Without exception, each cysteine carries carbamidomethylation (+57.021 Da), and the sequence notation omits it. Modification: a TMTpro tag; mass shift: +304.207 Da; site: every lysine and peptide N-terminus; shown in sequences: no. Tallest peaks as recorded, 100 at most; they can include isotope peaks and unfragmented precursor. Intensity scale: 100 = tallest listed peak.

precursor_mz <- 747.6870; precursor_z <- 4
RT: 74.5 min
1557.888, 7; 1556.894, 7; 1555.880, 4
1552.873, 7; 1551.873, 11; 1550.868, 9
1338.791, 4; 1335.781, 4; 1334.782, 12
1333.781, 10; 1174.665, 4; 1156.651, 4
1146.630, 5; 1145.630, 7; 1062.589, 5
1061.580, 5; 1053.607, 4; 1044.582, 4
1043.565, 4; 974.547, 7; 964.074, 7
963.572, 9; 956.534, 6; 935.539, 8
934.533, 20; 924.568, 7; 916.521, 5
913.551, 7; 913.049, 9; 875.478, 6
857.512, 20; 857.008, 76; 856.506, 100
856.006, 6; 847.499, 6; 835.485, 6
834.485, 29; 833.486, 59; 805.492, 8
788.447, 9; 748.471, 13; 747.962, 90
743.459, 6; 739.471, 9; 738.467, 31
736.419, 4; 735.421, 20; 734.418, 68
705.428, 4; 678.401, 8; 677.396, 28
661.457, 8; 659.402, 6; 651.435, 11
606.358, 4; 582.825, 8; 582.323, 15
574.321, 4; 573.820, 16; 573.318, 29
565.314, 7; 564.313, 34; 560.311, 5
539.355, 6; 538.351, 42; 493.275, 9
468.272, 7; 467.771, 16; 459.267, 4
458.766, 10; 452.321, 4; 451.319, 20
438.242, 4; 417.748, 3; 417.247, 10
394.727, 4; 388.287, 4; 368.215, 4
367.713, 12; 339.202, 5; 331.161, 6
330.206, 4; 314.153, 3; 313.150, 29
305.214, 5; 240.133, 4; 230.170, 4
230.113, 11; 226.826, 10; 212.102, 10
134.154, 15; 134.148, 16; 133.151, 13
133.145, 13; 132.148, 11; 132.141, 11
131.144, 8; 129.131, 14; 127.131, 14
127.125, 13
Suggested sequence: GMALGVTQTLPEKESVSLSK
Confidence: 0.99
Mods: only the fixed ones
Molecular formula: C113[13C]21H230N26[15N]6O40S
Calculated mass: 2986.7194 Da
Error: -0.2 ppm
Bonds covered: 16 of 19
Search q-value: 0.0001
Marked peaks: 127.13 reporter ion; 127.13 reporter ion; 129.13 reporter ion; 131.14 reporter ion; 132.14 reporter ion; 132.15 reporter ion; 133.15 reporter ion; 133.15 reporter ion; 134.15 reporter ion; 134.15 reporter ion; 212.10 int TQ-18; 230.11 int TQ; 305.21 intact tag; 313.15 int TQT-18; 314.15 int TQT-18 13C; 331.16 int TQT; 451.32 y1; 452.32 y1 13C; 493.28 b2; 538.35 y2; 539.36 y2 13C; 564.31 b3; 565.31 b3 13C; 651.44 y3; 659.40 int PEK; 677.40 b4; 678.40 b4 13C; 734.42 b5; 735.42 b5 13C; 736.42 b5 13C2; 738.47 y4; 739.47 y4 13C; 743.46 y8^2; 788.45 int PEKE; 805.49 a6; 833.49 b6; 834.49 b6 13C; 835.49 b6 13C2; 847.50 y10-18^2; 856.51 y10^2; 857.01 y10^2 13C; 857.51 y10^2 13C2; 875.48 int PEKES; 913.05 y11^2; 913.55 y11^2 13C; 916.52 b7-18; 924.57 y6; 934.53 b7; 935.54 b7 13C; 963.57 y12^2; 964.07 y12^2 13C; 974.55 int PEKESV; 1044.58 b8-18; 1053.61 y7; 1062.59 b8; 1145.63 b9-18; 1146.63 b9-18 13C

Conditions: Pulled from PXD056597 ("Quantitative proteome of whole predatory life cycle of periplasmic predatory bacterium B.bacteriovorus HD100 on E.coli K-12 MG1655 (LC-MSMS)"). The sample was prepared from Bdellovibrio bacteriovorus HD100. Conditions of this sample: strain: HD100 and K-12 MG1655; material: cell pellet; genotype: wild type; medium: Ca/HEPES buffer. Digested with trypsin. The data come from Orbitrap Fusion Lumos.